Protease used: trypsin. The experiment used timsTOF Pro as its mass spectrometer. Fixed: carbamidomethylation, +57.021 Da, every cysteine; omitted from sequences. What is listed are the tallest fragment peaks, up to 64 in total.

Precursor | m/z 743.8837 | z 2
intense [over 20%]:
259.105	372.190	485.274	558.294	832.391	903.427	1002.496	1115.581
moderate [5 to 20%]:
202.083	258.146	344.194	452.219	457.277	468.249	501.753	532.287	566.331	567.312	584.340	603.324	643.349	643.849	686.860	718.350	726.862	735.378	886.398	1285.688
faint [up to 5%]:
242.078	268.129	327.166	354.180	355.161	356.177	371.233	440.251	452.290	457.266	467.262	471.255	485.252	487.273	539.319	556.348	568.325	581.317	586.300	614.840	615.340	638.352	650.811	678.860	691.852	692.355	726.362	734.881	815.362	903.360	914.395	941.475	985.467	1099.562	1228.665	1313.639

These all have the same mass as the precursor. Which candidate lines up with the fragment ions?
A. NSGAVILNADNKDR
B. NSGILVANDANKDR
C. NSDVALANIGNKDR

B, peptide NSGILVANDANKDR. Matched ions (b and y): 10 for A, 20 for B and 5 for C.

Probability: 0.99
Ions assigned: [(202.083, "b2"), (242.078, "b3-NH3"), (258.146, "int(SGI)"), (259.105, "b3"), (344.194, "a4"), (354.180, "b4-H2O"), (355.161, "b4-NH3"), (372.190, "b4"), (452.219, "y8²⁺"), (457.277, "a5"), (467.262, "b5-H2O"), (468.249, "b5-NH3"), (485.274, "b5"), (501.753, "y9²⁺"), (532.287, "y4"), (556.348, "a6"), (558.294, "y10²⁺"), (566.331, "b6-H2O"), (567.312, "b6-NH3"), (584.340, "b6"), (586.300, "y5-NH3"), (603.324, "y5"), (614.840, "y11²⁺"), (615.340, "y11²⁺ M+1"), (638.352, "b7-NH3"), (643.349, "y12²⁺"), (643.849, "y12²⁺ M+1"), (686.860, "y13²⁺"), (718.350, "y6"), (734.881, "precursor-H2O²⁺"), (735.378, "precursor-NH3²⁺"), (815.362, "y7-NH3"), (832.391, "y7"), (886.398, "y8-NH3"), (903.427, "y8"), (985.467, "y9-NH3"), (1002.496, "y9"), (1115.581, "y10"), (1228.665, "y11"), (1285.688, "y12")]